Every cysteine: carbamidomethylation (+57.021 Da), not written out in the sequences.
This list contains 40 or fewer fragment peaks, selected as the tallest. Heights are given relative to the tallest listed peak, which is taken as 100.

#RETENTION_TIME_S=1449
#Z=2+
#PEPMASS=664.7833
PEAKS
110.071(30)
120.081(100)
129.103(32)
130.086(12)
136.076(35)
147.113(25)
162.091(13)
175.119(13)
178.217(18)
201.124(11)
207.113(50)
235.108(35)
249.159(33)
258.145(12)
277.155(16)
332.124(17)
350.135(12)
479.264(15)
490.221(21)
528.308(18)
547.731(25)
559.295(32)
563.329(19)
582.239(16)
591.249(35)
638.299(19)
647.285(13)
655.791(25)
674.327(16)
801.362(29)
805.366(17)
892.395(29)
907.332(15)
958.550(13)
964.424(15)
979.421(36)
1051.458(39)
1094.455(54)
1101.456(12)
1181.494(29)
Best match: FSDSSMDHFQK
Confidence: almost certain, 99%
Next best: none found
Modifications: none
Formula: C57H81N15O20S
Calculated monoisotopic mass: 1327.5503 Da
Precursor mass error: +1.3 ppm
Bond coverage: 9 of 10
Observed mass: 1327.552 Da
Cleavage: one end was not made by the enzyme
Annotated peaks: Imm-H 110.071 | Imm-F 120.081 | y_1-H2O+ 129.103 | y_1-NH3+ 130.086 | y_1+ 147.113 | a_2+ 207.113 | b_2+ 235.108 | y_2-NH3+ 258.145 | b_3-H2O+ 332.124 | b_3+ 350.135 | y_8++ 490.221 | y_9++ 547.731 | y_4+ 559.295 | y_10-H2O++ 582.239 | y_10++ 591.249 | y_5+ 674.327 | y_6+ 805.366 | y_7+ 892.395 | b_8+ 907.332 | y_8+ 979.421 | y_9+ 1094.455 | y_10+ 1181.494

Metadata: These are HCD spectra acquired on Orbitrap Fusion ETD. The peptides are synthetic standards.